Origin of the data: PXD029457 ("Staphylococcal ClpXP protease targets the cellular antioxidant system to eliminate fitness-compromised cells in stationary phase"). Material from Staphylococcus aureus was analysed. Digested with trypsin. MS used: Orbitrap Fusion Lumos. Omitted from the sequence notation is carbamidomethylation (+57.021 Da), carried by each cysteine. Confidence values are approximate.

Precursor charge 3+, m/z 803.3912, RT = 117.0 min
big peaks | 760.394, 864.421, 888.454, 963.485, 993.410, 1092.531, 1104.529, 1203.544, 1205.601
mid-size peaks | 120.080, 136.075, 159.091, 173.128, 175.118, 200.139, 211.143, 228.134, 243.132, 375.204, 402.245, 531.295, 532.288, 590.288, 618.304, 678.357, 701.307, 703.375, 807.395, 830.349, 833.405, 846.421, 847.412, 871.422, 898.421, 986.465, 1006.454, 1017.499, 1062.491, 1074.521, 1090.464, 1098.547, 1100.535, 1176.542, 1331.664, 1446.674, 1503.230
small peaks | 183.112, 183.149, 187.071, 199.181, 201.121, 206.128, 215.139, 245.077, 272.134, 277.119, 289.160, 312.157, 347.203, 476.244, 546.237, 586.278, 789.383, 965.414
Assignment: VWYHDEYPLIEVGEFELNR (0.99)
Modified residues: none
Monoisotopic mass: 2407.1485 Da
Precursor error: +1.4 ppm
Bond coverage: 15 of 18
Neutral mass: 2407.152 Da
Stretches of unproven order: V1-H4
Fragment matches:
- 864.421: y7
- 993.410: b7
- 1203.544: b9
- 1092.531: y9
- 963.485: y8
- 1205.601: y10
- 678.357: y5
- 830.349: b6
- 200.139: int(LN-CO)
- 1090.464: b8
- 228.134: int(LN)
- 807.395: y6
- 531.295: y4
- 136.075: imm. Y
- 402.245: y3
- 243.132: int(IE)
- 175.118: y1
- 120.080: imm. F
- 846.421: y7-H2O
- 701.307: b5
- 1074.521: y9-H2O
- 159.091: imm. W
- 211.143: int(PL)
- 789.383: y6-H2O
- 965.414: a7
- 289.160: y2
- 183.149: int(PL-CO)
- 215.139: int(IE-CO)
- 272.134: y2-NH3
- 586.278: b4
- 277.119: int(EF)
- 187.071: int(GE)
- 245.077: int(DE)